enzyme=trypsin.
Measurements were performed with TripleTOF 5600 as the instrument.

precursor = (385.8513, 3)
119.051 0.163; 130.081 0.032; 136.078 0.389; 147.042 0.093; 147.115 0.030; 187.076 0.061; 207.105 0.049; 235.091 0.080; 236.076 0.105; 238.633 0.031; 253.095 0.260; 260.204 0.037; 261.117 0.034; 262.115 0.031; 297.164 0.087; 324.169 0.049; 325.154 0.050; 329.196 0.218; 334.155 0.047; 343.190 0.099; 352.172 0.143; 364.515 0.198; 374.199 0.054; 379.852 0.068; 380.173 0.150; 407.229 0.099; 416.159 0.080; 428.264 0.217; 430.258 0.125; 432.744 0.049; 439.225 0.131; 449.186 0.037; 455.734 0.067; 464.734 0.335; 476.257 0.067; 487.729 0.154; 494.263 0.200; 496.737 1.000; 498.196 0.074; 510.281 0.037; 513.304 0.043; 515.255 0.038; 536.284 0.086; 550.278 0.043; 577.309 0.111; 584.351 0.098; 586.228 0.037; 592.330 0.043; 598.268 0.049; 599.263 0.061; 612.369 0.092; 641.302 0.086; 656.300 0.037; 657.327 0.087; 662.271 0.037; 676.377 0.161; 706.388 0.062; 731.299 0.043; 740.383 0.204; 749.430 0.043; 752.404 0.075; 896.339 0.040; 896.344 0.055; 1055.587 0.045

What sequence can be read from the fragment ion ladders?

From precursor m/z 385.8513 and charge 3+, the neutral mass comes to 1154.532 Da.

y ladder as read from the C-terminus, with water plus a proton (19.018) as the base:
y1 147.115: +128.097 = K
y2 260.204: +113.089 = L/I
y3 407.229: +147.025 = M(+15.99)
y4 494.263: +87.034 = S
y5 641.302: +147.039 = M(+15.99)
y6 740.383: +99.081 = V
Going from the last y ion to the whole peptide (MH+): 415.16 = a gap, left open

b fragments, read from the N-terminus, starting with one proton (1.007):
b? 416.159: +415.152 = a gap, left open
b? 662.271: +246.112 = a gap that could be M(+15.99) + V
b? 896.339: +234.068 = a gap that could be M(+15.99) + S
From the last b ion to the whole peptide (MH+ - H2O): 241.19 = a gap that could be K + L/I

What the steps support is [415.152 Da]VM[Oxidation]SM[Oxidation]LK; they leave the rest open. I and L are not distinguished.

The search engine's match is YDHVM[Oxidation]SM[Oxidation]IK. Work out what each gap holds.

- YDH: calculated 415.149, observed 415.152
Peptide mass: 1154.510 Da (calculated).

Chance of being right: 99%
Assigned peaks:
147.115  y1
260.204  y2
407.229  y3
494.263  y4
641.302  y5
740.383  y6
439.225  y7^2+
496.737  y8^2+
416.159  b3
662.271  b5
896.339  b7
476.257  y4-H2O
238.633  y4-H2O^2+
577.309  y5-CH4SO
676.377  y6-CH4SO
464.734  y8-CH4SO^2+
487.729  y8-H2O^2+
598.268  b5-CH4SO
731.299  b6-H2O
364.515  precursor-CH4SO^3+
379.852  precursor-H2O^3+
380.173  precursor-NH3^3+
136.078  imm. Y